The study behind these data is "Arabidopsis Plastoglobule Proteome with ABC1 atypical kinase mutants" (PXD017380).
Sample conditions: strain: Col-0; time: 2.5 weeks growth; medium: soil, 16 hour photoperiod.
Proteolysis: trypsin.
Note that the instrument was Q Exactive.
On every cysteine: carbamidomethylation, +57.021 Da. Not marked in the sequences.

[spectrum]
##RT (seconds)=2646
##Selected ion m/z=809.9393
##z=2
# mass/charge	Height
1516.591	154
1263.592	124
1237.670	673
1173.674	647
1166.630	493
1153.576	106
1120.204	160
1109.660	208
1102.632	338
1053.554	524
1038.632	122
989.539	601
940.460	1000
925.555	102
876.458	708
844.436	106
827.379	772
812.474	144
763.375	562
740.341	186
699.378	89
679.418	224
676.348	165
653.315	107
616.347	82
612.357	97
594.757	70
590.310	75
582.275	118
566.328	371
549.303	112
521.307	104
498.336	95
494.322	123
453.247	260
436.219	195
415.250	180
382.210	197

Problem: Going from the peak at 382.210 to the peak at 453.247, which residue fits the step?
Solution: Delta = 71.037; match: alanine (A) (residue mass 71.037).

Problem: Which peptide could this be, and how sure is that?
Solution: ANPVALLLSSAM[Oxidation]M[Oxidation]LR
Estimated confidence: near certain, 99%

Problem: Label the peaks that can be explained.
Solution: b4+ at 382.210 | b5-NH3+ at 436.219 | b5+ at 453.247 | b6-NH3+ at 549.303 | b6+ at 566.328 | y4+ at 582.275 | y5+ at 653.315 | y6-CH4SO+ at 676.348 | b7+ at 679.418 | y6+ at 740.341 | y7-CH4SO+ at 763.375 | y7+ at 827.379 | y8-CH4SO+ at 876.458 | y8+ at 940.460 | y9+ at 1053.554 | y10-CH4SO+ at 1102.632 | y10+ at 1166.630 | y11-CH4SO+ at 1173.674 | y11+ at 1237.670

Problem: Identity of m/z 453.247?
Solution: It is b5+ at m/z 453.247: the first 5 residues (ANPVA), charge 1+.